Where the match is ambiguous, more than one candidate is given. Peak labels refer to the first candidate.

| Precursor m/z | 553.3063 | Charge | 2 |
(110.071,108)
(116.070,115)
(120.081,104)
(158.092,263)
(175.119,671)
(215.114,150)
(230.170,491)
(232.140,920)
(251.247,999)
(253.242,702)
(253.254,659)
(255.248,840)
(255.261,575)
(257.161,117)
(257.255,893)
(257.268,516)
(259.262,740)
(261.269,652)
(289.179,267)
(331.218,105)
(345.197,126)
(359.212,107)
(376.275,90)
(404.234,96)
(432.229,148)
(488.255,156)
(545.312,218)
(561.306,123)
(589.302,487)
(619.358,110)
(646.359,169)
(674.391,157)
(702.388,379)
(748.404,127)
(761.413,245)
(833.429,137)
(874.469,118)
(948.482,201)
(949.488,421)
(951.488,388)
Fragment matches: 175.119 [y1 +R], 232.140 [y2 +G], 761.413 [y7], 345.197 [b1 +[TMT6plex]-D], 432.229 [b2 +S], 545.312 [b3 +L], 646.359 [b4 +T], 874.469 [b6 +LD], 158.092 [y1-NH3], 215.114 [y2-NH3], 404.234 [a2], 230.170 [cleaved tag]
Best hit: [TMT6plex]-DSLTLDGR - 0.99
Molecular formula: C43[13C]4H81N12[15N]O17
Calculated mass: 1104.5978 Da
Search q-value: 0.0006
Organism: Mytilus galloprovincialis
Order not fixed by the main ion series: L5-D6
Probable second peptide in the scan: [TMT6plex]-EETLMVR [z=2] - 488.255 [b2], 589.302 [b3], 619.358 [y5], 702.388 [b4], 748.404 [y6], 833.429 [b5]

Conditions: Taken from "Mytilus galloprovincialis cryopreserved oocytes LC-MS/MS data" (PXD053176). Species of origin: Mytilus galloprovincialis. The sample: material: oocytes; multiplexed conditions: seawater control, DMSO 1.5 M, ethylene glycol 1.5 M, each cryoprotectant with flash freezing or monitored slow freezing; fraction: 2. Digestion protease: trypsin. The mass spectrometer used for acquisition was LTQ Orbitrap Elite.